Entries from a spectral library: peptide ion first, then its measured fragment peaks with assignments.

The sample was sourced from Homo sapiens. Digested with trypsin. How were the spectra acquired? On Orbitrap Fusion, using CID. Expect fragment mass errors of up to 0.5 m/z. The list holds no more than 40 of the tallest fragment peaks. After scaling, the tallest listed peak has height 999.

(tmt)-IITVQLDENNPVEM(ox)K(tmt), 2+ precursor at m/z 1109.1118
343.28 21 b1+
456.33 37 b2+
459.32 32
523.34 21 y2+
557.40 43 b3+
588.33 21
638.41 25 b4-H2O+
656.49 59 b4+
784.45 134 b5+
848.29 78 y5+
897.42 70 b6+
898.47 22 b6+ isotope
962.19 31
1012.62 147 b7+
1055.98 20
1068.24 170
1072.71 26
1076.05 25
1077.00 999 y7+
1087.71 21
1091.07 38
1141.34 67
1187.25 20
1205.35 67
1206.40 20
1255.51 38 b9+
1256.39 46
1320.48 53 y9+
1369.62 136 b10+
1370.58 31 b10+ isotope
1433.67 45 y10+
1497.82 26
1544.76 28 y11-NH3+
1561.77 60 y11+
1565.92 36 b12+
1660.94 19 y12+
1694.94 43 b13+
1697.94 32
1761.98 45 y13+
1874.50 38
Probability: 99%